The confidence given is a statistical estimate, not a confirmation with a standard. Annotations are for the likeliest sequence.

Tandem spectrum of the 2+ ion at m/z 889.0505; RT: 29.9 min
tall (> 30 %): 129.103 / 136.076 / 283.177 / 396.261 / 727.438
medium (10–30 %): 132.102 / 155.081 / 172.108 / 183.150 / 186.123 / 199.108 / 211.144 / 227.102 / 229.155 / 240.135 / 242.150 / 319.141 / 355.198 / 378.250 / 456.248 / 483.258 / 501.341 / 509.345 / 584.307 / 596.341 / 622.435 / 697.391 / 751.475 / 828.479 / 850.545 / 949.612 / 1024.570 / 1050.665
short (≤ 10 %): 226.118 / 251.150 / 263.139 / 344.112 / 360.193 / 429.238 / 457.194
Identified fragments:
  283.177 b3
  396.261 b4
  727.438 y6
  355.198 int. PEK
  509.345 b5
  378.250 b4-H2O
  596.341 int. PEKQL
  850.545 b8
  622.435 b6
  751.475 b7
  483.258 int. PEKQ
  828.479 y7
  1050.665 b10
  155.081 b2
  949.612 b9
  456.248 int. TPEK
  501.341 y4
  132.102 y1
  429.238 int. EVVT
Best candidate: PGKILLEVVTPEKQLL
Conf.: 99%
Calculated mass: 1776.0761 Da; Mass error: +5.8 ppm; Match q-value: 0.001; Neutral mass: 1776.086 Da; Order not fixed by the main ion series: P1-G2, P11-E12, K13-L15

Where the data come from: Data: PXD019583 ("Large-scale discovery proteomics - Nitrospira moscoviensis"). Sample from Nitrospira moscoviensis. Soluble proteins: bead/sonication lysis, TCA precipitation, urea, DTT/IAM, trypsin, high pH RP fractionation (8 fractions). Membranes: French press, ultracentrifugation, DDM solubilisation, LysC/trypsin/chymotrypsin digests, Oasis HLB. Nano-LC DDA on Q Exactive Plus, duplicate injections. Sample details: strain: M-1; genome: NZ_CP011801.1; material: cells; medium: NOB mineral salts medium with nitrite; setting: membrane bioreactor, steady state; extract: membrane protein fraction (DDM solubilised). Digestion protease: chymotrypsin.